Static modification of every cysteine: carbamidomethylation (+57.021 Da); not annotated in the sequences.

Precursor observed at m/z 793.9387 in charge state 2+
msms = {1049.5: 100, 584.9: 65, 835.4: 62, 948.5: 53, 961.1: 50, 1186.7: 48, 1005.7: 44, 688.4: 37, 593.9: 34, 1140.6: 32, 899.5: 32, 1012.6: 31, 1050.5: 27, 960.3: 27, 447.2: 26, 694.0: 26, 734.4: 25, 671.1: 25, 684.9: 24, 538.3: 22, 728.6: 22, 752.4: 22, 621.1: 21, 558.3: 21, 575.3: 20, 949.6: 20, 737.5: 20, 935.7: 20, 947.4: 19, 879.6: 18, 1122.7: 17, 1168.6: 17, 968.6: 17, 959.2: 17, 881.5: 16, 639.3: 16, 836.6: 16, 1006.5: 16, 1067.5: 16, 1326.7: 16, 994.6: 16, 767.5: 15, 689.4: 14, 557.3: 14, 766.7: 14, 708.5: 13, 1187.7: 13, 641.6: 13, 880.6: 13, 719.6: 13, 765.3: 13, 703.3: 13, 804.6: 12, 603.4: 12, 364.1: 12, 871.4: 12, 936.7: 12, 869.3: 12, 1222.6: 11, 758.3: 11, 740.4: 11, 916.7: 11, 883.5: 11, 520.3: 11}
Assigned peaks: 447.2 is y(3) +WNK, 575.3 is y(4) +Q, 688.4 is y(5) +L, 835.4 is y(6) +F, 948.5 is y(7) +L, 1049.5 is y(8) +T, 1186.7 is y(9) +H, 593.9 is y(9)++, 694.0 is y(11)++ +SL, 737.5 is y(12)++ +S, 538.3 is b(5), 639.3 is b(6) +T, 752.4 is b(7) +L, 899.5 is b(8) +F, 1012.6 is b(9) +L, 1140.6 is b(10) +Q, 1326.7 is b(11) +W, 557.3 is y(4)-H2O, 558.3 is y(4)-NH3, 1168.6 is y(9)-H2O, 584.9 is y(9)-H2O++, 520.3 is b(5)-H2O, 734.4 is b(7)-H2O, 881.5 is b(8)-H2O, 994.6 is b(9)-H2O, 1122.7 is b(10)-H2O, 871.4 is a(8), 689.4 is y(5) isotope, 836.6 is y(6) isotope, 949.6 is y(7) isotope, 1050.5 is y(8) isotope, 1187.7 is y(9) isotope
Peptide: LSSLHTLFLQWNK (confident)
Modified residues: none; Explained intensity: 62%; Neutral mass: 1585.863 Da; Residues whose order the peaks leave open: S3-L4, N12-K13

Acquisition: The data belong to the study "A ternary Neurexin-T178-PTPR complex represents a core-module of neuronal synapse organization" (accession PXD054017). Species listed for the study: Mus musculus and Rattus norvegicus. Experimental condition: material: brain membrane fraction; treatment: affinity purification with anti-NRX1-3; method: Orbitrap Elite, CID top10. Protein digestion was performed with trypsin. Method used for fragmentation: CID. Expect fragment mass errors of up to 0.5 m/z.